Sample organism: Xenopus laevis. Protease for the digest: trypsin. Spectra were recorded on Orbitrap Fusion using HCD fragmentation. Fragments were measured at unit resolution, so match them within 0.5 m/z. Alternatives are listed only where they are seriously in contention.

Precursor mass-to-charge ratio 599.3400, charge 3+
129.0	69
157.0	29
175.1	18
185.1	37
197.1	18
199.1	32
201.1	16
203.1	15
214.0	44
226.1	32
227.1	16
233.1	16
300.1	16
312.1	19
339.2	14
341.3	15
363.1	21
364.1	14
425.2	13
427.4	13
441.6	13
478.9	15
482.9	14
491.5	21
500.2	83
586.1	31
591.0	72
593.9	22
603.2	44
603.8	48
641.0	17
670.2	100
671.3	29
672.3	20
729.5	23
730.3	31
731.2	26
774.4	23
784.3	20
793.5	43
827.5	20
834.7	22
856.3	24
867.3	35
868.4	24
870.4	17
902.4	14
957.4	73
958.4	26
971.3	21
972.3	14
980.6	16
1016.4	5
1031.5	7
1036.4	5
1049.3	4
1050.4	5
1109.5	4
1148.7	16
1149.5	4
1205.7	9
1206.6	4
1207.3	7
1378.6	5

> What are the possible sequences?
KFLSDPQIHTILVER - 99%

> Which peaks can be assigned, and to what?
157.0,y1-H2O
175.1,y1
425.2,y7-H2O^2+
591.0,b5
603.8,y10^2+
641.0,b11^2+
670.2,b6-H2O
671.3,b6-H2O 13C
730.3,y6
834.7,y14^2+
867.3,y7
868.4,y7 13C
980.6,y8
1049.3,b9-NH3
1205.7,y10
1206.6,y10 13C